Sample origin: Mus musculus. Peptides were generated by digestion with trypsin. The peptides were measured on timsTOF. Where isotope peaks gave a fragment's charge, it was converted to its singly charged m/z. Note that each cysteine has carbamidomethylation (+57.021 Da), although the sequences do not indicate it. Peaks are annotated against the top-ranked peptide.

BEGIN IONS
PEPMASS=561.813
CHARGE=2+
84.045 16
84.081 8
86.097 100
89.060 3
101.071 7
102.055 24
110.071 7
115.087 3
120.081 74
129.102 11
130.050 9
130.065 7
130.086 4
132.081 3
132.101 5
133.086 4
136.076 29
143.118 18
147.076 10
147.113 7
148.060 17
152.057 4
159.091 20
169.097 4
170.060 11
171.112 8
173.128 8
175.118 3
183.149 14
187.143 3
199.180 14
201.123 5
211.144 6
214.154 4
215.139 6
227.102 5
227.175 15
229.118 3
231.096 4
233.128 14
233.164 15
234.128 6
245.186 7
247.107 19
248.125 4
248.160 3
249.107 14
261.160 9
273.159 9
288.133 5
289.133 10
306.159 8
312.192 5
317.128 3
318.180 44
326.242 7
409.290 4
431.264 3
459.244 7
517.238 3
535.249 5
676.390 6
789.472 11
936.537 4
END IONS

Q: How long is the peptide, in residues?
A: 9 residues long.

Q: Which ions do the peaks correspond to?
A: 147.113 y1, 248.160 y2, 676.390 y6, 789.472 y7, 936.537 y8, 129.102 y1-H2O, 130.086 y1-NH3, 459.244 y4-NH3, 306.159 a2, 84.081 imm. K-NH3, 86.097 imm. L/I, 120.081 imm. F, 159.091 imm. W

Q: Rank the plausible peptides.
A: WFLSLDLTK (secure)

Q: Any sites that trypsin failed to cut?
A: Missed sites: 0.

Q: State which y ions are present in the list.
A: y1, y2, y6, y7 and y8.